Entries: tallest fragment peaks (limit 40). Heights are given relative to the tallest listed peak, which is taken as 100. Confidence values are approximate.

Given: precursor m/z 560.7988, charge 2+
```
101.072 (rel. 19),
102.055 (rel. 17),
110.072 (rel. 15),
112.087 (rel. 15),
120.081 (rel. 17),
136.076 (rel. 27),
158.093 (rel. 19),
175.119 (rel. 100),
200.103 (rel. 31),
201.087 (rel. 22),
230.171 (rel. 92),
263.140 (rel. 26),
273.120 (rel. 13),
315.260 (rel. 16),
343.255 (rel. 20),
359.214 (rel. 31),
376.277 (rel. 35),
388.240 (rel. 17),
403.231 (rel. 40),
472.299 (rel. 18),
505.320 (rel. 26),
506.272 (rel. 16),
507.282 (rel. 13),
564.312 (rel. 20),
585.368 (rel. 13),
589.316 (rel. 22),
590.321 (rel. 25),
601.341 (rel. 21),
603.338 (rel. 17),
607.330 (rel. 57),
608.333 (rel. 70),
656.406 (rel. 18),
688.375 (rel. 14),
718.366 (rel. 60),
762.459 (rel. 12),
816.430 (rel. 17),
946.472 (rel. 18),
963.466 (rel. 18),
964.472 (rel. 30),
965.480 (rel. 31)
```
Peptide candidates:
  (+229.16)-LMEDLDR, 0.90
Chemical formula: C44[13C]4H82N11[15N]O16S | Precursor error: +3.0 ppm | Share of listed intensity explained: 39% | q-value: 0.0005 | Source protein: Protein S100-A6 (S100A6, P06703) | Residues: 56-62 | Organism: Homo sapiens | Measured neutral mass: 1119.583 Da
Annotation: y(1) 175.12; cleaved tag 230.17; b(4) 718.37; y(3) 403.23; b(1) 343.26; y(1)-17 158.09; b(6) 946.47; b(3) 603.34; E immonium 102.06; a(1) 315.26; R-17 immonium 112.09; y(2)-17 273.12
Apparently also in the isolation window: (+229.16)-ELESQVSGLEK(+229.16), 3+, precursor 559.66. Ions: y(1) 376.28; b(2) 472.30; y(2) 505.32; b(3) 601.34; b(4) 688.38; y(5) 762.46; b(5) 816.43

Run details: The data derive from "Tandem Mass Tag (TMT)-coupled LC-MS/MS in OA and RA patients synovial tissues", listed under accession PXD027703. The material is from Homo sapiens. Sample conditions: run type: fraction series; material: synovial tissue; mixed groups: rheumatoid arthritis pools and osteoarthritis pools; extract: high pH reversed-phase peptide fraction. The peptides result from digestion with trypsin. The peptide ions were fragmented by HCD; the mass spectrometer was Q Exactive.